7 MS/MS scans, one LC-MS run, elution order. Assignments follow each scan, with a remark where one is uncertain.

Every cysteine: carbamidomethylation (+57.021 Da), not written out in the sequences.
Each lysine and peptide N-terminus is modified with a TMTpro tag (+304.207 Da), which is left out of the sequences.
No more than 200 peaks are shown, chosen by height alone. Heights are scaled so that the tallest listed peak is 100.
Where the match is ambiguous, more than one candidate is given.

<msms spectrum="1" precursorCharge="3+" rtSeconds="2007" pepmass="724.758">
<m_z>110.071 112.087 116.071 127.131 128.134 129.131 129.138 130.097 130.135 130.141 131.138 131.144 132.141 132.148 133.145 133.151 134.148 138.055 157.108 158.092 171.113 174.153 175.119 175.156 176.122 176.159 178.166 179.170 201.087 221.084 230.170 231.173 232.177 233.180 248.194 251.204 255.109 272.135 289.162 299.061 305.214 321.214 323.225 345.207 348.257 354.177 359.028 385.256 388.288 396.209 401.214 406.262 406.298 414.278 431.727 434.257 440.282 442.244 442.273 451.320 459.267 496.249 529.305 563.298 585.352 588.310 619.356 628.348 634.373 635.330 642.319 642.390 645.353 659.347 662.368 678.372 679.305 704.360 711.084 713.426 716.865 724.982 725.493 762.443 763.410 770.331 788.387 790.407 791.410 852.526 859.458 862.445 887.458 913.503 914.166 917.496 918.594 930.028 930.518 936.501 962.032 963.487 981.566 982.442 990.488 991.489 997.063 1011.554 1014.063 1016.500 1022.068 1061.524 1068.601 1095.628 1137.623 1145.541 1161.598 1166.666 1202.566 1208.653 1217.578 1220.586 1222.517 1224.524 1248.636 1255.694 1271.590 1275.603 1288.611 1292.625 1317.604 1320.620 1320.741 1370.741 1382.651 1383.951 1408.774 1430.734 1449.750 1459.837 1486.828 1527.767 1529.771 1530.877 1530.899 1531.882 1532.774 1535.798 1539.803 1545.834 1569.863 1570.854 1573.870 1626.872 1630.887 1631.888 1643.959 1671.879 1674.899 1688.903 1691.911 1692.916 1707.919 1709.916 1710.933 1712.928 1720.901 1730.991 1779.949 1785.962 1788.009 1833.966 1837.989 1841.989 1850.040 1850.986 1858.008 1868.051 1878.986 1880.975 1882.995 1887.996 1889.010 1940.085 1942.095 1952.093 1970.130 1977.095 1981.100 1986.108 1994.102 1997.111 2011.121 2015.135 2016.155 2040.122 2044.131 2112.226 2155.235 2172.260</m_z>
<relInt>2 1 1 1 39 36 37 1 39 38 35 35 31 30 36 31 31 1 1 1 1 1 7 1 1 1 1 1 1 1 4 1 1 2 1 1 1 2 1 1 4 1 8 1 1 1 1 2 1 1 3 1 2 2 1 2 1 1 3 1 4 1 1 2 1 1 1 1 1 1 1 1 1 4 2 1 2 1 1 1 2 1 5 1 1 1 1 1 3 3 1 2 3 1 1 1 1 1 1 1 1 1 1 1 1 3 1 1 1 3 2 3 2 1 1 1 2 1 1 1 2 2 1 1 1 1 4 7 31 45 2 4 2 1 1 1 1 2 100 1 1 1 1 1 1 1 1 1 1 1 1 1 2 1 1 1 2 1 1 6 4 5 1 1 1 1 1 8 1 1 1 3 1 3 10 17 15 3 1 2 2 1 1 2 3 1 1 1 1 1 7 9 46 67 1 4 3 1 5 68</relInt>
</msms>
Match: no confident match
Precursor neutral mass: 2171.252 Da

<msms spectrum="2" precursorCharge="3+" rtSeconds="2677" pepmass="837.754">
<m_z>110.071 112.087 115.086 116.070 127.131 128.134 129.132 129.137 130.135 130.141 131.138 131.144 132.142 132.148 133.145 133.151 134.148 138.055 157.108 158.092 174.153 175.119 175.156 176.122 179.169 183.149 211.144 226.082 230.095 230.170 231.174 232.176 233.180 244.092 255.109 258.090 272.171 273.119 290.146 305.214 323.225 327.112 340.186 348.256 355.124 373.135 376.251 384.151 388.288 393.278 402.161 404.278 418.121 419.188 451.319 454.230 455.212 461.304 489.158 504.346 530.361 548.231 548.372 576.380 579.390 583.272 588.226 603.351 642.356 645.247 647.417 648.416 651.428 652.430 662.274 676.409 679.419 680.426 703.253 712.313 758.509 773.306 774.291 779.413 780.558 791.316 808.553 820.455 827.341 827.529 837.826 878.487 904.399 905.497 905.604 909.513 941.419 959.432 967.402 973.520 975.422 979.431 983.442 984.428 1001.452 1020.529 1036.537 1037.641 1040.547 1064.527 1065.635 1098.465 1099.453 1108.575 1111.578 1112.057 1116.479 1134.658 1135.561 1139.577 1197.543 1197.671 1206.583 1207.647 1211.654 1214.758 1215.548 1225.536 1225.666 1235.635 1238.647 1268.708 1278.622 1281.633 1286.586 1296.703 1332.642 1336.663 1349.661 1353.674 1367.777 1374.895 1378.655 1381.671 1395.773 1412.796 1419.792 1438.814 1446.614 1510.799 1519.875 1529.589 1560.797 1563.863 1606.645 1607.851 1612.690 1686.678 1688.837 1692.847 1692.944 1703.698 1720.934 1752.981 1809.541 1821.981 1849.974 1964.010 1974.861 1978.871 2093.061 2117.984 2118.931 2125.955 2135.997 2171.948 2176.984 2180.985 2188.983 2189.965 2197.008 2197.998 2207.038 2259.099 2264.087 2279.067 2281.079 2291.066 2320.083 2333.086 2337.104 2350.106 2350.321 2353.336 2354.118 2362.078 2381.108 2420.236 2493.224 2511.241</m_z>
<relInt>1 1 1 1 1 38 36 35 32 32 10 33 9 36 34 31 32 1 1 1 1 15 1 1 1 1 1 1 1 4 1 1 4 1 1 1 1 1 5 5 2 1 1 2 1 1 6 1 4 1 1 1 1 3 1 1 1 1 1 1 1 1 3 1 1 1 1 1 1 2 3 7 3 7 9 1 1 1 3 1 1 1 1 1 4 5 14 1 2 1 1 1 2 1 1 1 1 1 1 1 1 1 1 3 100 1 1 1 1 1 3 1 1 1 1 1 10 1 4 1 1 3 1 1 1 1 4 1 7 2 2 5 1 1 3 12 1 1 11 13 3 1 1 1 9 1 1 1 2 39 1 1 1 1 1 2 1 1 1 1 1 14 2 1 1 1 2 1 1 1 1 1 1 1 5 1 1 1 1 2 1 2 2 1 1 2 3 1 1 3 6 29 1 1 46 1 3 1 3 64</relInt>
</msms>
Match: none found
Precursor neutral mass: 2510.240 Da

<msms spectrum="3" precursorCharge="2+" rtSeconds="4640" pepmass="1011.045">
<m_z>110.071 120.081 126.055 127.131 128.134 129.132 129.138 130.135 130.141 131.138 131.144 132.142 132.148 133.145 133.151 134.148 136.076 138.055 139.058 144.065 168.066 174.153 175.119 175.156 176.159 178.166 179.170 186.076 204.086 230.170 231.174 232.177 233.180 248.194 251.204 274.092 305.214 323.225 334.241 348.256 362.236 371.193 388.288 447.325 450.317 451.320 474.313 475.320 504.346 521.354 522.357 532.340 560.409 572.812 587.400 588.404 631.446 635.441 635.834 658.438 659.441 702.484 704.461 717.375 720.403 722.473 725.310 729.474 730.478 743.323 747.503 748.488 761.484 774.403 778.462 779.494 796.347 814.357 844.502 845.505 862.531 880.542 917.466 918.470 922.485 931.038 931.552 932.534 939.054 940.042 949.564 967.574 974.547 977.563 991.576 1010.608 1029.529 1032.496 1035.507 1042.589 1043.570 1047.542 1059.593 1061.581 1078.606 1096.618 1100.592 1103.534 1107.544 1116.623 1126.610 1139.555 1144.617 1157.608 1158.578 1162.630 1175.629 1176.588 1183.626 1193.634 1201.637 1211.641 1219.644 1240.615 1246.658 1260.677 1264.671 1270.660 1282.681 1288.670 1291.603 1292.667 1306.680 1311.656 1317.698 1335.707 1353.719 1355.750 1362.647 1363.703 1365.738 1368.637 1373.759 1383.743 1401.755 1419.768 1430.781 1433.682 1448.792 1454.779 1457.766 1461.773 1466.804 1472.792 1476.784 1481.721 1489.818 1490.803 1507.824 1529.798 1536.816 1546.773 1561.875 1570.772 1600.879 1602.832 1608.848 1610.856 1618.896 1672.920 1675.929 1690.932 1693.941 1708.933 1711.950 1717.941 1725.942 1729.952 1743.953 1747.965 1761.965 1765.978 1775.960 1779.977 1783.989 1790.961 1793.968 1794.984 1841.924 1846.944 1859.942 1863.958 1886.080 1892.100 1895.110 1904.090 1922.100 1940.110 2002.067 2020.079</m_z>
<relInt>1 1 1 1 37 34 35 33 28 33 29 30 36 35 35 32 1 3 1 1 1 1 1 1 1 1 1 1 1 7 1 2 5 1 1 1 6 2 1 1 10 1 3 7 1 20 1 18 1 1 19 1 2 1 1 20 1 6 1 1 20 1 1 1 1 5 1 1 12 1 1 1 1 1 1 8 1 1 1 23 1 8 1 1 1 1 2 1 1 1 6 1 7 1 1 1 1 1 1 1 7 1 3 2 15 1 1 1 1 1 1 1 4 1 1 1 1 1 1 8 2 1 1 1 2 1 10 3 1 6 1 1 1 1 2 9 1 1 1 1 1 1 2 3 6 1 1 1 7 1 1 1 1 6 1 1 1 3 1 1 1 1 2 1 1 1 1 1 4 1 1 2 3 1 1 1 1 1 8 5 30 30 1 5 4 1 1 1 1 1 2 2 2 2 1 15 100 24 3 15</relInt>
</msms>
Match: unidentified
Precursor neutral mass: 2020.075 Da

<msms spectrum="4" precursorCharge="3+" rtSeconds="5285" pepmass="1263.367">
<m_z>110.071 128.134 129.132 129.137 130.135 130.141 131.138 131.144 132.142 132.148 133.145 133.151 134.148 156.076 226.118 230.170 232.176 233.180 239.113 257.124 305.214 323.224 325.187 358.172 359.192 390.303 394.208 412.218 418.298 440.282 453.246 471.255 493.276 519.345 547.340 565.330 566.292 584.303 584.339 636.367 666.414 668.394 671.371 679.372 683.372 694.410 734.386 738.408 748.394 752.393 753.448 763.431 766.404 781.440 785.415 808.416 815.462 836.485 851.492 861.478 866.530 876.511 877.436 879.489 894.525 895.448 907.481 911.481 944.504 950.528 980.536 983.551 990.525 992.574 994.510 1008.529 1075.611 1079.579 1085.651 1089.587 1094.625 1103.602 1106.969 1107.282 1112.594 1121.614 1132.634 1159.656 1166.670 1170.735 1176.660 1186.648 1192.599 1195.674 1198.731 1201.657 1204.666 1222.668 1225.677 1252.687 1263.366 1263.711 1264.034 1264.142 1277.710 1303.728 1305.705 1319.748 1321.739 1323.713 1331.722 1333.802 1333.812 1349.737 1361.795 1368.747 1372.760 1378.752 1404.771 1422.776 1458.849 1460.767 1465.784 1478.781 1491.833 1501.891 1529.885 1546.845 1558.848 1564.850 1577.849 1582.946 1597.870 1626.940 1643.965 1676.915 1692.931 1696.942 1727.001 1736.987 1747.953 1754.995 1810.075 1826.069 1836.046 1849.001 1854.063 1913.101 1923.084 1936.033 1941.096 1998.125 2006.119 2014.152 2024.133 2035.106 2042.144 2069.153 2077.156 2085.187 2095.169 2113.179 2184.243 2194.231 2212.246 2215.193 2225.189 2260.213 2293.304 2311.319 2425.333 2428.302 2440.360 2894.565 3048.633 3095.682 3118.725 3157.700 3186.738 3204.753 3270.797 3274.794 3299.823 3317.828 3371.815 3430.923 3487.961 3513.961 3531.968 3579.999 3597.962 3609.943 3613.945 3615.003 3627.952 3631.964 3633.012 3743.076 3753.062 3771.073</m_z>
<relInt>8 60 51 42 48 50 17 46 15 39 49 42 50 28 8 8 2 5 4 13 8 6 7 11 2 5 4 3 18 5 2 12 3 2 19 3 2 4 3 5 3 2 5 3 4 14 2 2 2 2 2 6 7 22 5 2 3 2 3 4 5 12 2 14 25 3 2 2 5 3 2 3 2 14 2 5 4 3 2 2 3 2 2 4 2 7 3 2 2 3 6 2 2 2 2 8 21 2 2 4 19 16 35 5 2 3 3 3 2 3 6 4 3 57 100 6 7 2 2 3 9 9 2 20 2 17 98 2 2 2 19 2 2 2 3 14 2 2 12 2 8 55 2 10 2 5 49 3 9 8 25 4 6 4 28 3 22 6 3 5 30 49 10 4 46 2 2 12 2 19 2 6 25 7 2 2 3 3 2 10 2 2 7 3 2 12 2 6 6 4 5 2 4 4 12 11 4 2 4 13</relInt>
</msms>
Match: unidentified
Precursor neutral mass: 3787.079 Da

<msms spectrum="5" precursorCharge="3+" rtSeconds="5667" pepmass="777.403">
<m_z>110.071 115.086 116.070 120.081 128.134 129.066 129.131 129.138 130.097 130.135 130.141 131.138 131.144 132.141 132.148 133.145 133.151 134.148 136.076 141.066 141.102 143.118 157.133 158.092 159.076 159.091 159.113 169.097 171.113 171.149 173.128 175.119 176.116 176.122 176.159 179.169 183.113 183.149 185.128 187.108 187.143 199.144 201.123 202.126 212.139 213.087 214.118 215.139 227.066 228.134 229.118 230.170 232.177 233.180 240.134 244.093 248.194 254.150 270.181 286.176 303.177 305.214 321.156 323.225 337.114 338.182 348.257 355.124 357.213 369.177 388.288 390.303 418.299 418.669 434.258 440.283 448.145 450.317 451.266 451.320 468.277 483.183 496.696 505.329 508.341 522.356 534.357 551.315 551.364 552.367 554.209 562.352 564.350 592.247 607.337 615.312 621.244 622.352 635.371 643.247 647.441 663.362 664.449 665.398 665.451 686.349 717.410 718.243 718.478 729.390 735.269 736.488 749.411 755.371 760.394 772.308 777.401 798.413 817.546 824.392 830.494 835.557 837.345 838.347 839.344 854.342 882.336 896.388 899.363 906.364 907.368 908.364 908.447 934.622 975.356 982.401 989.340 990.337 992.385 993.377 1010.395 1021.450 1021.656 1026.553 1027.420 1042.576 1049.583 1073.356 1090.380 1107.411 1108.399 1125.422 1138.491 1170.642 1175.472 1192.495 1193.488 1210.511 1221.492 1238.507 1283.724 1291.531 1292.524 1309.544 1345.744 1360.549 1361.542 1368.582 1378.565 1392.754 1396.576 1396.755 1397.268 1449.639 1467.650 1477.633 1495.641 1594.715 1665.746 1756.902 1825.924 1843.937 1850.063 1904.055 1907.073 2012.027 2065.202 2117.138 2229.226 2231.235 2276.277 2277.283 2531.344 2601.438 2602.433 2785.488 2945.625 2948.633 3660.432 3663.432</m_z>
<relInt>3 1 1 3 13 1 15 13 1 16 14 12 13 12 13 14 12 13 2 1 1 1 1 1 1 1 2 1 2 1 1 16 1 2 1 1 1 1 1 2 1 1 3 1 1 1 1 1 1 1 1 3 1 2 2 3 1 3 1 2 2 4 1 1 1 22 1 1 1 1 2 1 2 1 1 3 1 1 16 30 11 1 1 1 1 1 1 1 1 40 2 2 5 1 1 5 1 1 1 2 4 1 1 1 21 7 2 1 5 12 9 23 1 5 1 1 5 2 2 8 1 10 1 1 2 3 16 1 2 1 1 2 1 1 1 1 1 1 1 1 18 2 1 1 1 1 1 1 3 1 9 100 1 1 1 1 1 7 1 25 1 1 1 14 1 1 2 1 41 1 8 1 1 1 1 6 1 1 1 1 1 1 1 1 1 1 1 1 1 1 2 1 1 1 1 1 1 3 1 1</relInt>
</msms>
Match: unidentified
Precursor neutral mass: 2329.187 Da

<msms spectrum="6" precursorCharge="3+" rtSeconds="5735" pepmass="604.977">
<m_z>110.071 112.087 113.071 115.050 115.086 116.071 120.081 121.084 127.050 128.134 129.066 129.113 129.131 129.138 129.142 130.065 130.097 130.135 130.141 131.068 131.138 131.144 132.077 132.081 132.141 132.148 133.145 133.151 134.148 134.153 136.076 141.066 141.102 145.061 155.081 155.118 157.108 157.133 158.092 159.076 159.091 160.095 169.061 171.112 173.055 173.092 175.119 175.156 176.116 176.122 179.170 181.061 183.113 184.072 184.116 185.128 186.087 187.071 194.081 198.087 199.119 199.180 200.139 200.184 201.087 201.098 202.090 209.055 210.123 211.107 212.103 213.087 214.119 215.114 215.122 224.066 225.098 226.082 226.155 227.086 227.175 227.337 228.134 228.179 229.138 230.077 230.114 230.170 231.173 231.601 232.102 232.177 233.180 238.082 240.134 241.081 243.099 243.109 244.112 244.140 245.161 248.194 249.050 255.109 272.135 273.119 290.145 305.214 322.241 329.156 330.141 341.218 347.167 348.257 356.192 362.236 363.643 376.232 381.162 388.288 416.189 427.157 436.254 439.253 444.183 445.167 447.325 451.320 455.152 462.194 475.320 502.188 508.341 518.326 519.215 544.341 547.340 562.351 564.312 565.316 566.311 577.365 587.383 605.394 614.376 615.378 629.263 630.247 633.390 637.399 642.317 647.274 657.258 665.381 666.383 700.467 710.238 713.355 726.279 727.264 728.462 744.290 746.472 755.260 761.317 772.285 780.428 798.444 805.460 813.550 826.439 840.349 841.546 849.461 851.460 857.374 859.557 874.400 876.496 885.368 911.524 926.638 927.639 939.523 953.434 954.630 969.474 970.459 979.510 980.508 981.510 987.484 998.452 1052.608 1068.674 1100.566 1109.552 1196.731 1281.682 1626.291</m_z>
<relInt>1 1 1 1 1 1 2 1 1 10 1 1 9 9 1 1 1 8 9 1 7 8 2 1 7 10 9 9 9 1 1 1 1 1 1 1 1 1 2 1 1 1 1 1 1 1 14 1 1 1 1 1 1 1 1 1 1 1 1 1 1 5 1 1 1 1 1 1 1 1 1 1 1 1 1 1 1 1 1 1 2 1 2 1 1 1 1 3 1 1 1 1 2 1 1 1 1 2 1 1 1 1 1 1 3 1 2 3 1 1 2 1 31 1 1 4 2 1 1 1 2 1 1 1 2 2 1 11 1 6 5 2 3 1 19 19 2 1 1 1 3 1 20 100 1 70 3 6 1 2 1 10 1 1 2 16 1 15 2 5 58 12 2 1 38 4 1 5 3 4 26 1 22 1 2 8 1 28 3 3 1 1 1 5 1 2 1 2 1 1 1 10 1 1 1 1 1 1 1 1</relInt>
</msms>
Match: no reliable match
Precursor neutral mass: 1811.909 Da

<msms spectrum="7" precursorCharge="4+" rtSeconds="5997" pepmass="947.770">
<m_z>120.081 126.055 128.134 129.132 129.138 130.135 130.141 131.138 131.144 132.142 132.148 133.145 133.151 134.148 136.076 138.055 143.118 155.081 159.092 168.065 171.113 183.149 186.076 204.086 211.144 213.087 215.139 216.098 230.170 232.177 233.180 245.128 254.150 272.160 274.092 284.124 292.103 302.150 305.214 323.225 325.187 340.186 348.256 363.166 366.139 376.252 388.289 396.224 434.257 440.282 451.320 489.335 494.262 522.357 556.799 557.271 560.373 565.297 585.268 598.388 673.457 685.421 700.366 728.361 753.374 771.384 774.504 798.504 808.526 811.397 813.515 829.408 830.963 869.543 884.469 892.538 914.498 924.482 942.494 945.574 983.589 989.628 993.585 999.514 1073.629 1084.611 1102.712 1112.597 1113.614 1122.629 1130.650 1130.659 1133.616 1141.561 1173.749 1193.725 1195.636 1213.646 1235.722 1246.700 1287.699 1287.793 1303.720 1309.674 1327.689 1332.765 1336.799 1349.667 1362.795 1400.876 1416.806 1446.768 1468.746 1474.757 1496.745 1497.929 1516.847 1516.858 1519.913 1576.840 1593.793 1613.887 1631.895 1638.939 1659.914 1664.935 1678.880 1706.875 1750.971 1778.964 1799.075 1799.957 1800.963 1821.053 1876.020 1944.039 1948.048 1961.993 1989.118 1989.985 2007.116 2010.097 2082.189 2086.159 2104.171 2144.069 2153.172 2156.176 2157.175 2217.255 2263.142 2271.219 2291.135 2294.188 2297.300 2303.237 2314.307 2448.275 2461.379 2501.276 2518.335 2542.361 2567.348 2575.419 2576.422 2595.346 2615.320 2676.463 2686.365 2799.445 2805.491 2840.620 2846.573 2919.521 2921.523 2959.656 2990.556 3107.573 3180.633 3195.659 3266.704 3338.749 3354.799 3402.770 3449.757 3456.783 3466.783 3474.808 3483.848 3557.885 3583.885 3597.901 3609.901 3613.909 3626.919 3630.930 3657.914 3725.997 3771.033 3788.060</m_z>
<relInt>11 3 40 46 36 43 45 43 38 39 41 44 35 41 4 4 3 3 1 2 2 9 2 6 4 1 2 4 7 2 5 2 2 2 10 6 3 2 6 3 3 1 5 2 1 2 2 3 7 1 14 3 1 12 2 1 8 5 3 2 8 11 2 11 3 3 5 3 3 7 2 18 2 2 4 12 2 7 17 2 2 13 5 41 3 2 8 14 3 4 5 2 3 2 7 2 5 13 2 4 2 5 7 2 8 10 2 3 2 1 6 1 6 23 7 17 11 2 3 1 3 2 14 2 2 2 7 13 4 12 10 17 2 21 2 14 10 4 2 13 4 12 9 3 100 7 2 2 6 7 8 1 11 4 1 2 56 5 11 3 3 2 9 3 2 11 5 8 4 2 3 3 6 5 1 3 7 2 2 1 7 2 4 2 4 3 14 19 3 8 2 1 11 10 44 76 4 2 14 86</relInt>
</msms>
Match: none found
Precursor neutral mass: 3787.051 Da

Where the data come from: The origin of the sample is Rattus norvegicus. Experimental condition: material: hippocampus; time: aged (70 weeks old at start); tmt mix: ethanol gavage and water gavage rats; fraction: 21. Cleaved with trypsin. These spectra were measured on Q Exactive HF.